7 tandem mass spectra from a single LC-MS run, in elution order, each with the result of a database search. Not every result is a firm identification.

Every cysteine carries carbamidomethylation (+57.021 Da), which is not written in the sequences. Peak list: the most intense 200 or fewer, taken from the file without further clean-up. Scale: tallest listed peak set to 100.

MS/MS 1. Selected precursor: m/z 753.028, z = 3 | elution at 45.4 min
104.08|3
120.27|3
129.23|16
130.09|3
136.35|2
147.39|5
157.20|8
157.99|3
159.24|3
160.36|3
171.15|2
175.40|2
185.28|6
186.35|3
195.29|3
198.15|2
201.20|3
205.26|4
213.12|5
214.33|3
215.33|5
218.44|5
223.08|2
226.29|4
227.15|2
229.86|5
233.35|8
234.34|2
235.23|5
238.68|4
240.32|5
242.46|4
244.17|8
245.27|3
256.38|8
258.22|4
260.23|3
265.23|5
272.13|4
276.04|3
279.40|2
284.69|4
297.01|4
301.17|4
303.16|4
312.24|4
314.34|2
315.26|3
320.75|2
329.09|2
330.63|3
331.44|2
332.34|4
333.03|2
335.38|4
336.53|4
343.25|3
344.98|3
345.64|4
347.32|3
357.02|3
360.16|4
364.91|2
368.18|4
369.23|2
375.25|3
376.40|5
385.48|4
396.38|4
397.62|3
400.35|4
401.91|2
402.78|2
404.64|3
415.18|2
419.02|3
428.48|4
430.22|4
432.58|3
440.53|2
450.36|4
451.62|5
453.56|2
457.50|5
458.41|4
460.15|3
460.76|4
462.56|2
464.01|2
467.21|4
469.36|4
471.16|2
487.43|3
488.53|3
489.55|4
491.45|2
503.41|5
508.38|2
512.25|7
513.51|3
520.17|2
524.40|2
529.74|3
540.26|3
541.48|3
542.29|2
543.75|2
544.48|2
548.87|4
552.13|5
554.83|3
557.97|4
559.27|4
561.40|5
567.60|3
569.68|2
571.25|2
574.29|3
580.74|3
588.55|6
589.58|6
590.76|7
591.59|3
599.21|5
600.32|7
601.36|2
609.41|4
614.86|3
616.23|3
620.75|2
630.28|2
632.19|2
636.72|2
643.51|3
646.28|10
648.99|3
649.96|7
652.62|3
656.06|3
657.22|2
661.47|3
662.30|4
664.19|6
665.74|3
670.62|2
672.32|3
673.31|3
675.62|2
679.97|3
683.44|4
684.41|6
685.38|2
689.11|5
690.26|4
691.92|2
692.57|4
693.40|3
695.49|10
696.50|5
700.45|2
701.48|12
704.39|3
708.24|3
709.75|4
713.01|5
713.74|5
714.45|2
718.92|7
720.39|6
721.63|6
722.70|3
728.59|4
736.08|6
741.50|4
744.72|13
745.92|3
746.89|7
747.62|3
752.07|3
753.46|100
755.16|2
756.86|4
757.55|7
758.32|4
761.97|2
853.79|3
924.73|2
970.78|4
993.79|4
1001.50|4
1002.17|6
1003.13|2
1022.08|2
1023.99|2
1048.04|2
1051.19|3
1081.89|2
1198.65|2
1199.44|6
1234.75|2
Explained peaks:
147.39,y1 +K
335.38,y3 +TS
450.36,y4 +D
741.50,y6 +YQ
1198.65,y10
664.19,y11^2+ +K
721.63,y12^2+ +D
157.20,b2 +VG
256.38,b3 +V
574.29,b6 +GTC
744.72,b8 +GI
129.23,a2 or y1-H2O
746.89,precursor-H2O^3+
104.08,imm. M
136.35,imm. Y
745.92,b8 M+1
Sequence: VGVGTCGIADKPMTQYQDTSK via the M+1 peak
P(correct): 0.75
Not ruled out: VGVGTCGIADKPMTQ[Deamidated]YQDTSK 0.10
Deamidation and a 13C precursor both add about 1 Da.

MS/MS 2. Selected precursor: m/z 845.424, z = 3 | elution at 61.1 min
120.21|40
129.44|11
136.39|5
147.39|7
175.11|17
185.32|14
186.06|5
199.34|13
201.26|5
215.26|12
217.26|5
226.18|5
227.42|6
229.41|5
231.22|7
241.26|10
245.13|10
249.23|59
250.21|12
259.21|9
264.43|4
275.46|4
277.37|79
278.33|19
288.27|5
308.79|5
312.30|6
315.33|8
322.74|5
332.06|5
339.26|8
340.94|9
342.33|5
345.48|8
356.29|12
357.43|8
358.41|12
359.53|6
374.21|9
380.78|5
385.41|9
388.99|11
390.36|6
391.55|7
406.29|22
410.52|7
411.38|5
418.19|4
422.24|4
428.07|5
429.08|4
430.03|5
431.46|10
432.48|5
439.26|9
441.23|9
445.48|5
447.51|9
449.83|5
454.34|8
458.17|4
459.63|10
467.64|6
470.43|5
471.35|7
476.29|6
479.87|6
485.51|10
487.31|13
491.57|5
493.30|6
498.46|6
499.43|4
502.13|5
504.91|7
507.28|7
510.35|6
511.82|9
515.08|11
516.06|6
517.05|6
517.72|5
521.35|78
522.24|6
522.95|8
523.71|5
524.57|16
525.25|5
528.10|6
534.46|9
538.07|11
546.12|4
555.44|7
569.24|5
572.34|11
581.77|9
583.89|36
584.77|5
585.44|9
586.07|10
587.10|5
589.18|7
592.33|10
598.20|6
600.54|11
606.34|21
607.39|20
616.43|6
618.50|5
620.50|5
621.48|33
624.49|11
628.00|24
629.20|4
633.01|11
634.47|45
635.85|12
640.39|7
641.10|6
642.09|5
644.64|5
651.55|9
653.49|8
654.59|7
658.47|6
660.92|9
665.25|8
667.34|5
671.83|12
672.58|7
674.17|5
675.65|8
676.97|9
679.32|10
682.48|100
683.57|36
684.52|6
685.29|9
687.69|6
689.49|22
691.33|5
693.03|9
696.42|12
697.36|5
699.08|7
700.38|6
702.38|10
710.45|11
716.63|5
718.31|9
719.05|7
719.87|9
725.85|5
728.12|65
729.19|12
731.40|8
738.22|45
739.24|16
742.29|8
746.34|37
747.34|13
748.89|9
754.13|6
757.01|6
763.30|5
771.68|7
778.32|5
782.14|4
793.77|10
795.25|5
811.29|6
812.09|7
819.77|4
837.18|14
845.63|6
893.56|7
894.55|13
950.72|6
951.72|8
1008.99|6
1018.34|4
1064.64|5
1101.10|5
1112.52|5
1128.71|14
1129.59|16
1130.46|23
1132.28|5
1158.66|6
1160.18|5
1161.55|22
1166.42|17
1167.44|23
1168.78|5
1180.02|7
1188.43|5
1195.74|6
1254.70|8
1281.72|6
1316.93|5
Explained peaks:
175.11,y1 +R
288.27,y2 +L
585.44,y5 +PVT
682.48,y6 +P
583.89,y11^2+
894.55,y17^2+
1129.59,y21^2+
277.37,b2 +FE
406.29,b3 +E
521.35,b4 +D
1281.72,b11
259.21,b2-H2O
249.23,a2
634.47,b5 or y18^3+
120.21,imm. F
522.24,b4 M+1
683.57,y6 M+1
Sequence: FEEDIINSMSN[Deamidated]SPATSKPPVTLR
P(correct): 0.30
Not ruled out: FEEDIIN[Deamidated]SMSNSPATSKPPVTLR 0.15; FEEDIINSMSNSPATSKPPVTLR via the M+1 peak 0.10

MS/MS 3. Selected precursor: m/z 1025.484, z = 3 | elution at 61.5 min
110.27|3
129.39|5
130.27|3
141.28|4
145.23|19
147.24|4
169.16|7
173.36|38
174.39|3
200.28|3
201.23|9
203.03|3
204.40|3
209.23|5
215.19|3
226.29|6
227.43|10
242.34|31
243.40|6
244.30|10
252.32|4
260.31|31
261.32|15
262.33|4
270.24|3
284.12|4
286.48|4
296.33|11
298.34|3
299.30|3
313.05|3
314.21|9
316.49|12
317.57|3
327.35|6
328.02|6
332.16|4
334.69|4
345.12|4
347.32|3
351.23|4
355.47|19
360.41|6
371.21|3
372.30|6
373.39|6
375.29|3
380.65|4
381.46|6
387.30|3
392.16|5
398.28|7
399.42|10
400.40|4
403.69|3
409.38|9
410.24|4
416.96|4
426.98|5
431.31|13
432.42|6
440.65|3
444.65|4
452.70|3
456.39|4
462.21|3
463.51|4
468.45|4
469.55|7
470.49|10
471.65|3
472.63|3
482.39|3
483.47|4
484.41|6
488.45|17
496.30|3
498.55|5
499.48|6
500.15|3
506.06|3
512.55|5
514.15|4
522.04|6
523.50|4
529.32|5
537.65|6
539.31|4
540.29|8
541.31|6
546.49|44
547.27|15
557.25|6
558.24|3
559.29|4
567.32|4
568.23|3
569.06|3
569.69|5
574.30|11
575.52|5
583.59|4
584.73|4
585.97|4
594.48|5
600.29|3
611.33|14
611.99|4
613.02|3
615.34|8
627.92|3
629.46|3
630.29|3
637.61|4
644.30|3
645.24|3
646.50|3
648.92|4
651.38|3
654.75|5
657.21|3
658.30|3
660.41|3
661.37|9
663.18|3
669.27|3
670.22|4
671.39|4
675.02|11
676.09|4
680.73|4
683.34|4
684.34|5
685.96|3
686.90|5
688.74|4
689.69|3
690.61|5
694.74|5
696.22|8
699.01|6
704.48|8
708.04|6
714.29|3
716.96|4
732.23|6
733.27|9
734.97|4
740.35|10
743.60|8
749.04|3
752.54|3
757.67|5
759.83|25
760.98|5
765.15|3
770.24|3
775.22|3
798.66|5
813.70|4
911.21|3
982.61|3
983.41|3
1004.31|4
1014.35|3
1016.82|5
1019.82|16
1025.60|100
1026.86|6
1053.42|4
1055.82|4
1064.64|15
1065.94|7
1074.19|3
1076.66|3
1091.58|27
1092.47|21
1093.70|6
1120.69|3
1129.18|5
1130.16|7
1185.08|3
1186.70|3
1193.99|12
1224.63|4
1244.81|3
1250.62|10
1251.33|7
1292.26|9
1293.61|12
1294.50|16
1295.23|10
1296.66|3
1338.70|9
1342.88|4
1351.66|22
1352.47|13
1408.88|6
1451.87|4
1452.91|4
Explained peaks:
147.24,y1 +K
360.41,y3 +VN
431.31,y4 +A
546.49,y5 +D
1091.58,y10
759.83,y14^2+
1064.64,y20^2+
1129.18,y21^2+ +E
173.36,b2 +TA
260.31,b3 +S
373.39,b4 +I
488.45,b5 +D
708.04,b13^2+
743.60,b14^2+ +A
1186.70,y11-H2O
242.34,b3-H2O
145.23,a2
110.27,imm. H
1092.47,y10 M+1
Sequence: TASIDSNQEPYAHAAPESIPATFEDAVNK via the M+1 peak
P(correct): 0.25
Not ruled out: TASIDSNQEPYAHAAPESIPATFEDAVN[Deamidated]K 0.15; TASIDSN[Deamidated]QEPYAHAAPESIPATFEDAVNK 0.10; TASIDSNQ[Deamidated]EPYAHAAPESIPATFEDAVNK 0.10

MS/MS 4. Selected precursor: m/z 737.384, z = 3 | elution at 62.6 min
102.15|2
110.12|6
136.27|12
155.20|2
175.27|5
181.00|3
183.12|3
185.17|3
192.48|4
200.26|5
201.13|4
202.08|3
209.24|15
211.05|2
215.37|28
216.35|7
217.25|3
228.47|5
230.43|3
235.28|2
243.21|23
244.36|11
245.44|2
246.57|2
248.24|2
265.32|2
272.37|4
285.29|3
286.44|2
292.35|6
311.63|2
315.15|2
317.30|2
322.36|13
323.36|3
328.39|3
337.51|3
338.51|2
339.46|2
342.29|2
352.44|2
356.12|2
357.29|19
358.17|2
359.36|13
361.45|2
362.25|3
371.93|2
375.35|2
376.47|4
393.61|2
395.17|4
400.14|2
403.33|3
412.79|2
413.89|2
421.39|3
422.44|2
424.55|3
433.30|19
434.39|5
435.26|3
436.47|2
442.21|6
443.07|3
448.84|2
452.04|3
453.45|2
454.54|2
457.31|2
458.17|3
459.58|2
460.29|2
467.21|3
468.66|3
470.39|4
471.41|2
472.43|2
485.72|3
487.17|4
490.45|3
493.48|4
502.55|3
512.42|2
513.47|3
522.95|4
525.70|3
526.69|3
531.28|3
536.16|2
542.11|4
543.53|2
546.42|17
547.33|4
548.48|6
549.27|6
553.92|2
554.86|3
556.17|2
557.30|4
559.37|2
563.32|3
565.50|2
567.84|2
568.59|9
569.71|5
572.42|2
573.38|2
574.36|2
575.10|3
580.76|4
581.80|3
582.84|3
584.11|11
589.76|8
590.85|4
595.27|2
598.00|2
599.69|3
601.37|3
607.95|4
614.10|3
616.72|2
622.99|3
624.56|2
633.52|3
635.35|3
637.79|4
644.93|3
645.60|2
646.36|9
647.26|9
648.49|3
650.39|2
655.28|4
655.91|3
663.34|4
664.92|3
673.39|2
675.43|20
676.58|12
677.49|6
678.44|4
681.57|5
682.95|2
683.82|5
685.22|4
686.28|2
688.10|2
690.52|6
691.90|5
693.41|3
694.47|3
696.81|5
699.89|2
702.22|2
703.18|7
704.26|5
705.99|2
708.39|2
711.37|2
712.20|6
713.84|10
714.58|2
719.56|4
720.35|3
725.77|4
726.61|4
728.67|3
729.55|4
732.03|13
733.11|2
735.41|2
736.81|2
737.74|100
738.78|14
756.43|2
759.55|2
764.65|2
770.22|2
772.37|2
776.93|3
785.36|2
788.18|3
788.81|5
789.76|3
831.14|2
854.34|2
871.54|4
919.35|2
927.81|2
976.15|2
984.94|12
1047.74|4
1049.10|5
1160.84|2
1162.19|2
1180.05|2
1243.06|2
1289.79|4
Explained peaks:
175.27,y1 +R
433.30,y4 +GSN
546.42,y5 +L
675.43,y6 +E
1289.79,y11
645.60,y11^2+
713.84,y12^2+ +H
984.94,y17^2+
1049.10,y18^2+ +E
243.21,b2 +IE
357.29,b3 +N
470.39,b4 +I
557.30,b5 +S
646.36,b11^2+
712.20,b12^2+ +M
110.12,imm. H
358.17,b3 M+1
434.39,y4 M+1
547.33,y5 M+1
Sequence: IENISNLHQ[Deamidated]LQMLELGSNR
P(correct): 0.60
Not ruled out: IENISNLHQLQMLELGSNR via the M+1 peak 0.25; IENISN[Deamidated]LHQLQMLELGSNR 0.10

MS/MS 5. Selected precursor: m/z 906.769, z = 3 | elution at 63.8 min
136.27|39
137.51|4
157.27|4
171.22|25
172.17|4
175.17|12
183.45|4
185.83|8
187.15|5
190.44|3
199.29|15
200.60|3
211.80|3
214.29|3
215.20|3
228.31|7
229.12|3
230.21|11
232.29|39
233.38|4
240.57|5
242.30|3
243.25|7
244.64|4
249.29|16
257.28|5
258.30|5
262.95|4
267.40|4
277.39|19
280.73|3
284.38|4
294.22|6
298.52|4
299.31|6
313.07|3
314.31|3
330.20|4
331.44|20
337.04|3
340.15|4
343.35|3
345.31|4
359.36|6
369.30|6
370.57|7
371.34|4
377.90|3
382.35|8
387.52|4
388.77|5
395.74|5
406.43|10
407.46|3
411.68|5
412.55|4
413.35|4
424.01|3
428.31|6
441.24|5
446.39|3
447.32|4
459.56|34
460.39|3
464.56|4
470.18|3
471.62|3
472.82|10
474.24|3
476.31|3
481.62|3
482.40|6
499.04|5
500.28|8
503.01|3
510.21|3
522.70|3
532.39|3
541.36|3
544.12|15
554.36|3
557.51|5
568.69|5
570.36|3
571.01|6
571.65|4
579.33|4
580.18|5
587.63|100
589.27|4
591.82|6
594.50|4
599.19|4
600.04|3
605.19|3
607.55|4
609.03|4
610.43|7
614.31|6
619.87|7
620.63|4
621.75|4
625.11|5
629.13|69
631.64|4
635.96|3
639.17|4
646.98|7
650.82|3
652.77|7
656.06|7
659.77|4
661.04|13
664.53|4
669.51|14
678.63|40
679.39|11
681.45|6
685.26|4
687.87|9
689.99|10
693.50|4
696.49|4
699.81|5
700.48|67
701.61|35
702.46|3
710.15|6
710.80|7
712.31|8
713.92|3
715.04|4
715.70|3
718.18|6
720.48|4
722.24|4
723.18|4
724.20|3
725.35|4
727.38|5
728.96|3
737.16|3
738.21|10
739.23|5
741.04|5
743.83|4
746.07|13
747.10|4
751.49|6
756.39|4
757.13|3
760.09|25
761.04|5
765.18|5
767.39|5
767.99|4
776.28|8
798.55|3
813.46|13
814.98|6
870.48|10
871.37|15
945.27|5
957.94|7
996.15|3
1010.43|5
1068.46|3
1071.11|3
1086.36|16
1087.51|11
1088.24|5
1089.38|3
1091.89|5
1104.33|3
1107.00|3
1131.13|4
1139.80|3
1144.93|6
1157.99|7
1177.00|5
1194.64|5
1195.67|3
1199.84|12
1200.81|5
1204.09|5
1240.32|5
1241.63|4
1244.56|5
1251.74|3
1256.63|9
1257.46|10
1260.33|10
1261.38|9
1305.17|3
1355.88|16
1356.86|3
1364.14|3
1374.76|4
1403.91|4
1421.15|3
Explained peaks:
175.17,y1 +R
232.29,y2 +G
331.44,y3 +V
459.56,y4 +Q
230.21,y4^2+
587.63,y5 +Q
700.48,y6 +I
813.46,y7 +I
870.48,y8 +G
544.12,y10^2+ +ES
1199.84,y11 +I
1260.33,y22^2+
199.29,b2 +VV
428.31,b4 +ND
1256.63,b11
629.13,b11^2+
1355.88,b12 +V
678.63,b12^2+
760.09,b13^2+ +Y
669.51,b12-H2O^2+
171.22,a2
136.27,imm. Y
460.39,y4 M+1
701.61,y6 M+1
1200.81,y11 M+1
1356.86,b12 M+1
Sequence: VVNDDCTHEADVYIESGIIQQVGR via the M+1 peak
P(correct): 0.80
Not ruled out: VVN[Deamidated]DDCTHEADVYIESGIIQQVGR 0.10
Deamidation and a 13C precursor both add about 1 Da.

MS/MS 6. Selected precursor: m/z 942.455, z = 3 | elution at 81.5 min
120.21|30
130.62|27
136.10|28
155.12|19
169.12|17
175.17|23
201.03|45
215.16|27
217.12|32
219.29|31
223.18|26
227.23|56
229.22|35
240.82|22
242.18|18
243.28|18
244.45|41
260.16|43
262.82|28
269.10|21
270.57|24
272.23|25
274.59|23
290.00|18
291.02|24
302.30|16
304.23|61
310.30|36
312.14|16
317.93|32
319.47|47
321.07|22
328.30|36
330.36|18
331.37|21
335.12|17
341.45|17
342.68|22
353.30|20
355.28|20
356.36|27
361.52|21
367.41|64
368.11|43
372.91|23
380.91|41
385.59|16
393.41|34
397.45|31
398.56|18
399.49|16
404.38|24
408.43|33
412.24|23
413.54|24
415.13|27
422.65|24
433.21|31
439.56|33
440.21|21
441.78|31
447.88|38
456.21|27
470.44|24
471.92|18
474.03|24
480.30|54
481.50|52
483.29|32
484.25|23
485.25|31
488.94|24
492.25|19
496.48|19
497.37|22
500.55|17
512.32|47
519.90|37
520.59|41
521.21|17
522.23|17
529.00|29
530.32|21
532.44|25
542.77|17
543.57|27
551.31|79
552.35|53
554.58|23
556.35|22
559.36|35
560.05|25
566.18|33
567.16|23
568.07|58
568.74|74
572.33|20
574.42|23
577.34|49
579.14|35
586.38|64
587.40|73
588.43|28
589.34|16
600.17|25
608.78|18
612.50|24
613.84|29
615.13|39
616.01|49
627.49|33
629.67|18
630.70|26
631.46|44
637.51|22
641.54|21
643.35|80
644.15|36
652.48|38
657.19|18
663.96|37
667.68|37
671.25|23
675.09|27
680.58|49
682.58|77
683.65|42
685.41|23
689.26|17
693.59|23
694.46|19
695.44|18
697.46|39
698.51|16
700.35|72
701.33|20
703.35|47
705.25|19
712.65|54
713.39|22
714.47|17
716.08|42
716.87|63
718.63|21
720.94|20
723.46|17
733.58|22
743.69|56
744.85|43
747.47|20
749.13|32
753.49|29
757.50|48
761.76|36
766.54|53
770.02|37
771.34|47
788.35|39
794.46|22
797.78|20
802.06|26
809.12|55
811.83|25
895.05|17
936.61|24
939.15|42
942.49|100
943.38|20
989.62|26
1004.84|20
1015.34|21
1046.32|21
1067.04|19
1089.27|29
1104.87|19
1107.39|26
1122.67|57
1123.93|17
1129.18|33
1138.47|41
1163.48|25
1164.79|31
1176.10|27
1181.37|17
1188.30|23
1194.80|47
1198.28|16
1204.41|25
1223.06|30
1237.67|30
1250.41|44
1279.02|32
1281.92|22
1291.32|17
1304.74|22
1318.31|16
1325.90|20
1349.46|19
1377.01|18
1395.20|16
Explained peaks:
310.30,y2 +YK
367.41,y3 +G
480.30,y4 +L
551.31,y5 +A
680.58,y6 +E
1122.67,y10
697.46,y13^2+ +GDV
304.23,b2 +M[Oxidation]R
587.40,b5 +GPE
700.35,b6 +L
757.50,b7 +G
440.21,b4-H2O
120.21,a1
136.10,imm. Y
588.43,b5 M+1
701.33,b6 M+1
Sequence: M[Oxidation]RGPELGPETSMEGDVLDTLEALGYK via the M+1 peak
P(correct): 0.98

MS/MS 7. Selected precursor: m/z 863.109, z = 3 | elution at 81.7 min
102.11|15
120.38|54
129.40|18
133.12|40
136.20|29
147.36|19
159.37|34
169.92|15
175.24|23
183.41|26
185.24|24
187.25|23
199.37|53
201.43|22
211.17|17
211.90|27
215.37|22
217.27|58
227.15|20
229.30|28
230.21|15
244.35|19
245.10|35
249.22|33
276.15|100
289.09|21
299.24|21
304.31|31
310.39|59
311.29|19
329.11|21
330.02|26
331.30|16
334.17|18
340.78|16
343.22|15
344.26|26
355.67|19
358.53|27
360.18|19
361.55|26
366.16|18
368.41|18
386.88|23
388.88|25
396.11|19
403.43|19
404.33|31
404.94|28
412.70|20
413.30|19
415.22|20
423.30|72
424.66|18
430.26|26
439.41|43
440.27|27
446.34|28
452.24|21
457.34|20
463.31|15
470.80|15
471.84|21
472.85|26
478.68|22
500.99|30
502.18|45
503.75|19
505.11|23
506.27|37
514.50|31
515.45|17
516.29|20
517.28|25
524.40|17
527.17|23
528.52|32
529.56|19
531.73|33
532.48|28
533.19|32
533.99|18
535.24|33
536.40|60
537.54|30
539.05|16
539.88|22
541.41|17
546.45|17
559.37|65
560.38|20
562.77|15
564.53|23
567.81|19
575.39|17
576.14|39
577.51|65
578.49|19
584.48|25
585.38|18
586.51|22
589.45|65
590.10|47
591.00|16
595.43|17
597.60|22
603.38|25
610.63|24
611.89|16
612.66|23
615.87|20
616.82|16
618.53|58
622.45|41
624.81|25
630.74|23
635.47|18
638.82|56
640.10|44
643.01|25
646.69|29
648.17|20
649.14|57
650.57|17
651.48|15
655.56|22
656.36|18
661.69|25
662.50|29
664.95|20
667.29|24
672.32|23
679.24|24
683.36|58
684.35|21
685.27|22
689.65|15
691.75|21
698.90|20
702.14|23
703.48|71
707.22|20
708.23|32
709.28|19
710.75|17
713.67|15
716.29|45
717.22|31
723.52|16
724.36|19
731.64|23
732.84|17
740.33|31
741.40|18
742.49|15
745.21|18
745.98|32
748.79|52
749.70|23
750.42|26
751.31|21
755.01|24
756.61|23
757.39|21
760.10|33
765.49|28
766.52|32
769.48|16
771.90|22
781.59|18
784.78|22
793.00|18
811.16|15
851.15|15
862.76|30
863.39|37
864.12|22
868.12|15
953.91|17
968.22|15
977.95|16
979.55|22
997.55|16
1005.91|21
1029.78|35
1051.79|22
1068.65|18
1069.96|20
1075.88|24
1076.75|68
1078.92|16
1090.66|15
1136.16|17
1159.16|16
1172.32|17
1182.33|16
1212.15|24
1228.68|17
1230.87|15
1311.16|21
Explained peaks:
175.24,y1 +R
276.15,y2 +T
404.33,y3 +Q
618.53,y5 +LT
765.49,y6 +M[Oxidation]
1068.65,y9 +DGM
423.30,b4
536.40,b5 +L
683.36,b6 +F
740.33,b7 +G
533.19,b10^2+ +QVP
589.45,b11^2+ +L
638.82,b12^2+ +V
703.48,b13^2+ +E
760.10,b14^2+ +I
120.38,imm. F
684.35,b6 M+1
741.40,b7 M+1
Sequence: DGHLLFGQVPLVEIDGMM[Oxidation]LTQTR via the M+1 peak
P(correct): 0.90

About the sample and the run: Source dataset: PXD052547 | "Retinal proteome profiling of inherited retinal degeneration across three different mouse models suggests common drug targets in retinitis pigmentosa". Source organism: Mus musculus. Sample conditions: material: retina; genotype: RhoP23H/WT heterozygous; health: retinitis pigmentosa model (autosomal dominant). Enzyme used for proteolysis: trypsin. Note that the data were acquired on Orbitrap Fusion Lumos with HCD fragmentation. Low-resolution MS/MS; allow 0.5 m/z on fragment masses.